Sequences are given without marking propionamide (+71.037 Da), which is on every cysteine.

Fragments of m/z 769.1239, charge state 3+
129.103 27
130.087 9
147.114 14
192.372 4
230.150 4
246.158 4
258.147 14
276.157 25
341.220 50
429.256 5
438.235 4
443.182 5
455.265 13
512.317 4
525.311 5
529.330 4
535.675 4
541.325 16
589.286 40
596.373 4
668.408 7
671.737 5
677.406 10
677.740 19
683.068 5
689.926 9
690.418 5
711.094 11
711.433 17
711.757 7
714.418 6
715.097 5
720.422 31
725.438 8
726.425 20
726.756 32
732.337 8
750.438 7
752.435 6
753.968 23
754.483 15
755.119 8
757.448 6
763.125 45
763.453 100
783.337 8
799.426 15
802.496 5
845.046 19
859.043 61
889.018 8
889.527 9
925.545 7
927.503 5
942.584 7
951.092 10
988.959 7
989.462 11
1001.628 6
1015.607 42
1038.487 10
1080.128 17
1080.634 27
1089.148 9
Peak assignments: 147.11 y1 +K, 276.16 y2 +E, 589.29 y5 +PSE, 799.43 y7 +PL, 889.02 y16 2+, 725.44 y19 3+ +KIR, 529.33 b4, 925.55 b8, 541.33 b9 2+ +R, 689.93 b12 2+ +VVV, 753.97 b13 2+ +K, 802.50 b14 2+ +P, 859.04 b15 2+ +L, 951.09 b17 2+ +PS, 1015.61 b18 2+ +E, 1080.13 b19 2+ +E, 129.10 y1-H2O, 130.09 y1-NH3, 258.15 y2-H2O, 455.27 y8-H2O 2+, 942.58 b17-NH3 2+, 763.13 precursor-H2O 3+, 763.45 precursor-NH3 3+, 443.18 int(PSEE), 889.53 y16 2+ 13C, 1080.63 b19 2+ 13C
Sequence: MKIRPLGERVVVKPLPSEEK
Certainty: 0.99
Not ruled out: none in contention
Modified residues: none
Mass error: +6.4 ppm
Backbone bonds with an ion: 11 of 19
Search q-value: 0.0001

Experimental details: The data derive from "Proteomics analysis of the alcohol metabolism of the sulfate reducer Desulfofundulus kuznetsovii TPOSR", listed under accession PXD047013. The sample was taken from Desulfofundulus sp. TPOSR. Experimental condition: strain: TPOSR (DSM 110707); genome: GCF_011393055.1; material: cells; treatment: lactate (20 mM) as electron donor; time: mid-exponential phase. Enzymatic digestion was performed using trypsin. Acquisition details: instrument Orbitrap Exploris 480, fragmentation HCD.